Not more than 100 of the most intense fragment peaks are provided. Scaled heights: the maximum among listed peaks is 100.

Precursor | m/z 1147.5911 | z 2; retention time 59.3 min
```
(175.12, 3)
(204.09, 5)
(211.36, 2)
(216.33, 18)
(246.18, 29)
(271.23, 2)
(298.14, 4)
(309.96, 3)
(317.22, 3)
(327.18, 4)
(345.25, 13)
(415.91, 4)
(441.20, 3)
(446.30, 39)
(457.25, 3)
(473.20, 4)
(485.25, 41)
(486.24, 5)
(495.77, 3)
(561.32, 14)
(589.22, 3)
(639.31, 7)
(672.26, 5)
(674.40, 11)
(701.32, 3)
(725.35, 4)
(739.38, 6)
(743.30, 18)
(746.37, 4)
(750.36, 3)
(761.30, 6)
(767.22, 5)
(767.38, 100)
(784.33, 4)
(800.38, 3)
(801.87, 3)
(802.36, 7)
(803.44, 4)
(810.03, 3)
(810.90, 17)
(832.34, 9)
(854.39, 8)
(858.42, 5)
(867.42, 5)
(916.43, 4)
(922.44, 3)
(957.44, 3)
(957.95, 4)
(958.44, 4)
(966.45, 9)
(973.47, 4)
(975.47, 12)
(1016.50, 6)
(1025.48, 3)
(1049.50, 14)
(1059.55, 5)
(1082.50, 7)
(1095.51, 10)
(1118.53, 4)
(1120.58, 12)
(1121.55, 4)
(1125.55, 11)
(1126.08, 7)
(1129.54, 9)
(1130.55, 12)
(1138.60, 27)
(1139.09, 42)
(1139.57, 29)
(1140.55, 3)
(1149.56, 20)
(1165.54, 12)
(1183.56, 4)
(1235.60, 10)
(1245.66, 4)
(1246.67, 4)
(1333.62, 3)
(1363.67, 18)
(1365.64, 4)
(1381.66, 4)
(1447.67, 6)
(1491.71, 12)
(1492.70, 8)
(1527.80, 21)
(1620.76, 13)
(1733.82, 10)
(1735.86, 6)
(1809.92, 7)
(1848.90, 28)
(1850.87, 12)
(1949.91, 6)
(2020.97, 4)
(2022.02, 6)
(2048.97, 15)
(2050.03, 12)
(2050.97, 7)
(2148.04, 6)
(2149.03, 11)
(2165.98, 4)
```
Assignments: y2+ = 246.18; b3+ = 327.18; y3+ = 345.25; y4+ = 446.30; a5+ = 457.25; int. SQQE = 473.20; b5+ = 485.25; y5+ = 561.32; b7+ = 639.31; y6+ = 674.40; a8+ = 739.38; b15++ = 746.37; b8-NH3+ = 750.36; b8+ = 767.38; b16-H2O++ = 801.87; b16-NH3++ = 802.36; y7+ = 803.44; b16++ = 810.90; b17-H2O++ = 858.42; b17++ = 867.42; b18-NH3++ = 916.43; b19-H2O++ = 966.45; b19++ = 975.47; b20-NH3++ = 1016.50; b11+ = 1049.50; y9+ = 1059.55; b12-H2O+ = 1130.55; prec-H2O++ = 1138.60; prec-NH3++ = 1139.09; b13+ = 1235.60; y11+ = 1245.66; y11+ isotope = 1246.67; b14+ = 1363.67; b15+ = 1491.71; y14+ = 1527.80; b16+ = 1620.76; b17+ = 1733.82; y17+ = 1809.92; b18+ = 1848.90; b19+ = 1949.91; y20-NH3+ = 2022.02; b20+ = 2048.97; b21+ = 2148.04; b21+ isotope = 2149.03
Top candidate: [+42.0106]-RGAGTPGQPGQVSQQELDTVVK (65%)
Neutral mass: 2293.168 Da

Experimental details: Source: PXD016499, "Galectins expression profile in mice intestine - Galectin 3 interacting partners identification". The material is from Mus musculus. Conditions of this sample: strain: C57BL/6; material: jejunum enterocytes. Proteolysis was carried out with trypsin. Fragmentation method: HCD.